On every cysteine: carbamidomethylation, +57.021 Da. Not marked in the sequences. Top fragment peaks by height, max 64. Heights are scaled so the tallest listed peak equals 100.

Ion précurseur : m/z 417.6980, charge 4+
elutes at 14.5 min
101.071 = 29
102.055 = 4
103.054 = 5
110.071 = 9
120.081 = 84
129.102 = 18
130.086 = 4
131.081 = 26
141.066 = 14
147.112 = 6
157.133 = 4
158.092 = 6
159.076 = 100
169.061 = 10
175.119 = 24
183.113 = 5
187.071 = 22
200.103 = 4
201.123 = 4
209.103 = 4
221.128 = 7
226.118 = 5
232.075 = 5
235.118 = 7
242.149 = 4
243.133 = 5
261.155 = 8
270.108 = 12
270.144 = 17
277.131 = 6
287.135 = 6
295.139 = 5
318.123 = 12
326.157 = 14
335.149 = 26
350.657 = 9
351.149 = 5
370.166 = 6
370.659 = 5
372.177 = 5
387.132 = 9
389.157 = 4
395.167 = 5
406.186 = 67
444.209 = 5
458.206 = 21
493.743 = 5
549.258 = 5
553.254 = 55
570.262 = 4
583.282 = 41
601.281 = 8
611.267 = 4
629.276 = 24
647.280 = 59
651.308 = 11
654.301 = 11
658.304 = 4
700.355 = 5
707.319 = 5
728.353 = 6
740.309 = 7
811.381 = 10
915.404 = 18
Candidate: SAQPHHAGEVTFACR, probability 0.99
Formula: C70H106N24O22S | Monoisotopic mass: 1666.7634 Da | Precursor error: -0.3 ppm | Explained intensity: 68% | From protein: Obscurin (OBSCN, Q5VST9) | Location: 4495-4509 | Species: Homo sapiens | Stretches of unproven order: S1-A2, P4-H6, A7-E9
Marked peaks:
| m/z | ion |
|---|---|
| 101.07 | imm(Q) |
| 102.06 | imm(E) |
| 110.07 | imm(H) |
| 120.08 | imm(F) |
| 131.08 | a2 |
| 141.07 | b2-18 |
| 158.09 | y1-17 |
| 159.08 | b2 |
| 169.06 | internal GE-18 |
| 175.12 | y1 |
| 183.11 | internal VT-18 |
| 187.07 | internal GE |
| 200.10 | internal AQ |
| 201.12 | internal VT |
| 209.10 | internal HA |
| 226.12 | internal QP |
| 232.08 | internal AC |
| 235.12 | internal PH |
| 270.11 | b3-17 |
| 277.13 | y4^2+ |
| 287.14 | b3 |
| 318.12 | y2-17 |
| 335.15 | y2 |
| 372.18 | internal PHH |
| 389.16 | y3-17 |
| 395.17 | internal HAGE |
| 406.19 | y3 |
| 458.21 | b9^2+ |
| 549.26 | b11-18^2+ |
| 553.25 | y4 |
| 629.28 | internal PHHAGE |
| 654.30 | y5 |
| 658.30 | b6 |
| 915.40 | b9 |

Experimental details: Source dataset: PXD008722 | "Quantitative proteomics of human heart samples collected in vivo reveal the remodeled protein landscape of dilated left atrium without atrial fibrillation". The sample originates from Homo sapiens. Recorded for this sample: material: right atrium biopsy; clinical group: mitral valve regurgitation; fraction: 2. The digest was prepared with trypsin. Fragmentation: HCD; instrument: Q Exactive.